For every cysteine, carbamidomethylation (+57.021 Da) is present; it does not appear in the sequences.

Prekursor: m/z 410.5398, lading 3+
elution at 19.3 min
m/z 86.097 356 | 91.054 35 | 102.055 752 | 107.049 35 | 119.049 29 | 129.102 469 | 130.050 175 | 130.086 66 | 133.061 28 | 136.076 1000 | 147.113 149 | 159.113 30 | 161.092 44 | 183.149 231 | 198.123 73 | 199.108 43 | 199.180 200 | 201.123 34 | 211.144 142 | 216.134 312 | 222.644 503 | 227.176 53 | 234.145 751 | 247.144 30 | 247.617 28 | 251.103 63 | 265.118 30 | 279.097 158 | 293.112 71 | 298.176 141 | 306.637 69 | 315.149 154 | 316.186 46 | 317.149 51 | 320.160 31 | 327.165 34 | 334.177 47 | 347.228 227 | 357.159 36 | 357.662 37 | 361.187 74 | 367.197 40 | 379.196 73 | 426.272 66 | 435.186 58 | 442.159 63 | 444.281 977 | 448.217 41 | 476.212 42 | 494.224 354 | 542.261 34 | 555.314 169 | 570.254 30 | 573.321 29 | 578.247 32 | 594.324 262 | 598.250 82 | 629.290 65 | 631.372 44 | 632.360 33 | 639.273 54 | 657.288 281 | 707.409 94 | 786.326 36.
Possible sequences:
1. SKYDYEPLSK (confidence 99%)
Chemical formula: C56H84N12O19 | Bonds covered: 8 of 9 | Source protein: Translocon-associated protein subunit beta (NEZAVI_LOCUS15400, A0A9P0MUL6) | Protein positions: 180-189 | Observed mass: 1228.598 Da | Order taken from the database: S1-K2
Peak annotations: 86.097 imm(L/I) | 102.055 imm(E) | 129.102 y1-H2O | 130.086 y1-NH3 | 136.076 imm(Y) | 147.113 y1 | 183.149 internal PL-CO | 198.123 b2-H2O | 199.108 b2-NH3 | 201.123 internal LS | 211.144 internal PL | 216.134 b2 | 222.644 y4++ | 234.145 y2 | 247.617 b4++ | 251.103 internal YD-CO | 265.118 internal YE-CO | 279.097 internal YD | 293.112 internal YE | 298.176 internal PLS | 347.228 y3 | 361.187 b3-H2O | 379.196 b3 | 426.272 y4-H2O | 442.159 internal YDY | 444.281 y4 | 476.212 b4-H2O | 494.224 b4 | 555.314 y5-H2O | 570.254 internal KYDY | 573.321 y5 | 629.290 a5 | 639.273 b5-H2O | 657.288 b5 | 786.326 b6

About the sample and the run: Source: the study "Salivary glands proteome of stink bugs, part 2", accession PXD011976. Taxonomy: Nezara viridula. Sample conditions: material: salivary glands; sex and stage: mature female; extract: soluble protein extract, trypsin digest. Proteolytic enzyme: trypsin. The instrument in this experiment was Q Exactive Plus.